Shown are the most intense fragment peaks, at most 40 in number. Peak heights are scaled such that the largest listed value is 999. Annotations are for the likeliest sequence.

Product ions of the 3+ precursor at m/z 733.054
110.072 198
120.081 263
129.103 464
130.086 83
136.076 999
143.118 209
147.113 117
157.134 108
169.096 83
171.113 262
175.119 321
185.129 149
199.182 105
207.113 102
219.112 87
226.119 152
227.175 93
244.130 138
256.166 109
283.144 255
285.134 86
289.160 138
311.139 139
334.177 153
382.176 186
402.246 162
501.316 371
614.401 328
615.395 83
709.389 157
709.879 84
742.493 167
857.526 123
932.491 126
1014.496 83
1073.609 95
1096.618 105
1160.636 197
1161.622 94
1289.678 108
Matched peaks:
imm Y	136.076
y4	501.316
y5	614.401
y1	175.119
imm F	120.081
b2	171.113
YF-CO internal	283.144
a2	143.118
y10	1160.636
AYF internal	382.176
y6	742.493
y3	402.246
y12++	709.389
b3	334.177
AL internal	185.129
YF internal	311.139
DK internal	244.130
y2	289.160
y16++	932.491
y7	857.526
AL-CO internal	157.134
y11	1289.678
y9	1073.609
FA internal	219.112
Peptide call: VAYFALDKESTDDKIVLNR
Posterior probability: 0.99
Matched intensity: 72%
Bonds covered: 13 of 18
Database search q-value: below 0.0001
Taxon: Neurospora crassa
Observed mass: 2196.140 Da

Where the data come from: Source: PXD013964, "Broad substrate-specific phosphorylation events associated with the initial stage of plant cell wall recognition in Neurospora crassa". The sample under study is from Neurospora crassa. The sample: strain: FGSC 2489; genotype: wild type; medium: Vogel's salts, pre-grown on 2% sucrose; treatment: cellobiose; dose: 0.5%; time: 2 minute. Cleavage enzyme: trypsin. Spectrometer: Q Exactive.